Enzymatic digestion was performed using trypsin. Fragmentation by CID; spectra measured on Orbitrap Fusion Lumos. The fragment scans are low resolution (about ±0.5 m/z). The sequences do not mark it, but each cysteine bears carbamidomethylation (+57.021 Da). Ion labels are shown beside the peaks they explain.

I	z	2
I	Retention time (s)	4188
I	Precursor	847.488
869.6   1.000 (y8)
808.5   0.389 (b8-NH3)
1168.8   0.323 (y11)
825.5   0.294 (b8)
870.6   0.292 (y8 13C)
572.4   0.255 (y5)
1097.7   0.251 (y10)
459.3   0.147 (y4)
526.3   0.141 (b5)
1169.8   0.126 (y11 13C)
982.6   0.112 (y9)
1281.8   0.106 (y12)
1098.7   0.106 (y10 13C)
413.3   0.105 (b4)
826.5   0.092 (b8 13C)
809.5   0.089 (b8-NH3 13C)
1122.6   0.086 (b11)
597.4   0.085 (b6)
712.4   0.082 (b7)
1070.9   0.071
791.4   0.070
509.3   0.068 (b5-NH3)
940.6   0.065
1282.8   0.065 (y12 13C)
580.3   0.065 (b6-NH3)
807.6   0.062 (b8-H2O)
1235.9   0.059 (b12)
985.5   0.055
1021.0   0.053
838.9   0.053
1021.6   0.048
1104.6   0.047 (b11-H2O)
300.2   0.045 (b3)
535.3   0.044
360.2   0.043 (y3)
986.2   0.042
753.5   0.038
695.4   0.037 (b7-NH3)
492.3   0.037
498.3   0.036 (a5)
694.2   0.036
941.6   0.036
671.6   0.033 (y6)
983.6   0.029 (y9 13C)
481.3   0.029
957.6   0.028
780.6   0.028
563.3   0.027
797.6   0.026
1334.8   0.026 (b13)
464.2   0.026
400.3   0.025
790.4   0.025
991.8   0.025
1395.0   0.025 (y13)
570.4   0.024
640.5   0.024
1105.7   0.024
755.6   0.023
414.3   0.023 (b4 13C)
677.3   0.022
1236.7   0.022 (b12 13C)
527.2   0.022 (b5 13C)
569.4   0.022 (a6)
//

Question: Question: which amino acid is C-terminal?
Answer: Residue: arginine (R).

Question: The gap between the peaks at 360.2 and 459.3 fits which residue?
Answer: The spacing of 99.1 matches valine (V), whose residue mass is 99.1.

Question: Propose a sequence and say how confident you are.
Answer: NANLLADIPTVIVQGR
Estimated confidence: confident, 99%
Not ruled out: none

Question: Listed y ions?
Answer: y3, y4, y5, y6, y8, y9, y10, y11, y12 and y13.

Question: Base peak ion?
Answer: mz=869.6; ion=y8; description=the last 8 residues (PTVIVQGR), charge 1+